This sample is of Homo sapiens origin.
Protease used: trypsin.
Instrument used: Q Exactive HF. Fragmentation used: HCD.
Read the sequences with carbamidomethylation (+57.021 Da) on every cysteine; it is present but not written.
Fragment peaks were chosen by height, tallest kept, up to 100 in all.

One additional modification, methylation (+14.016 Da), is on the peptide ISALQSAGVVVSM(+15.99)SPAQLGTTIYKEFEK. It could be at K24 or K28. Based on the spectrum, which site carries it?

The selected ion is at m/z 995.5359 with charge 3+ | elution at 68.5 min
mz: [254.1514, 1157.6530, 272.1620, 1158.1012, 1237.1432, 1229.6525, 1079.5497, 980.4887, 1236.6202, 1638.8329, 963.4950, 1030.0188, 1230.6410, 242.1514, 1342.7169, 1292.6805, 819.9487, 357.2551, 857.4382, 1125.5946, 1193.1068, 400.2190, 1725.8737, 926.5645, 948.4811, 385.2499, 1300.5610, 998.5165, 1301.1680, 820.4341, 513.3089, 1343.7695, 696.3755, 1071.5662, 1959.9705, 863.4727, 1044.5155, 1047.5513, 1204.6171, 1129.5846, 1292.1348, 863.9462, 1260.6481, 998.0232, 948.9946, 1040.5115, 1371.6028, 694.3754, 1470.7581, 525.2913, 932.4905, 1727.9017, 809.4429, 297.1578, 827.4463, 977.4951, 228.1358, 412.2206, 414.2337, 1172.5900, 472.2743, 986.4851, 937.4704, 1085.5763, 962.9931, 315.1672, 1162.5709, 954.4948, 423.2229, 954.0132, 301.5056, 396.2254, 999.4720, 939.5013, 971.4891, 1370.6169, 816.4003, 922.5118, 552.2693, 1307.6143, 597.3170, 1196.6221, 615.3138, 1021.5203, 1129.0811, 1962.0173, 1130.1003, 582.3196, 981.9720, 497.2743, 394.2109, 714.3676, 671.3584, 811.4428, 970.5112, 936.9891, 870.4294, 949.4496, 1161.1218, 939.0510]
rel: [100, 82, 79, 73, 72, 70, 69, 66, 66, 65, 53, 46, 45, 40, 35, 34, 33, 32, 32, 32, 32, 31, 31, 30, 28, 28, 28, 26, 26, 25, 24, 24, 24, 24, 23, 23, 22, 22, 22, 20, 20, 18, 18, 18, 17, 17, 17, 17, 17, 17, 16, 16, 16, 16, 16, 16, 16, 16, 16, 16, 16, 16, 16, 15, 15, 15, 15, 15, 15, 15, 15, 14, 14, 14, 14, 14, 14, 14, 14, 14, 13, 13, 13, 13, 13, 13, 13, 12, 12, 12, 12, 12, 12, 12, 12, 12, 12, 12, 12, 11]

Placement on K24 fits y3 at 423.2229 and y4 at 552.2693; placement on K28 does not. Site = K24; peptide = ISALQSAGVVVSM(+15.99)SPAQLGTTIYK(+14.02)EFEK.

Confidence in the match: fairly high
Peak assignments: 423.2229 y3, 552.2693 y4, 694.3754 y5, 857.4382 y6, 970.5112 y7, 1071.5662 y8, 1229.6525 y10, 615.3138 y10(2+), 1342.7169 y11, 1470.7581 y12, 819.9487 y14(2+), 1725.8737 y15, 863.4727 y15(2+), 936.9891 y16(2+), 1959.9705 y17, 980.4887 y17(2+), 1030.0188 y18(2+), 1079.5497 y19(2+), 1129.0811 y20(2+), 1193.1068 y22(2+), 1236.6202 y23(2+), 272.1620 b3, 385.2499 b4, 513.3089 b5, 827.4463 b9, 811.4428 y14-17(2+), 971.4891 y17-18(2+), 998.0232 y18-64(2+), 1021.5203 y18-17(2+), 1047.5513 y19-64(2+), 1161.1218 y22-64(2+), 1292.1348 y24-17(2+), 254.1514 b3-18, 582.3196 b6-18, 809.4429 b9-18, 228.1358 int(AGV), 315.1672 int(SAGV), 400.2190 int(SALQ), 998.5165 y18-64(2+)+i, 1129.5846 y20(2+)+i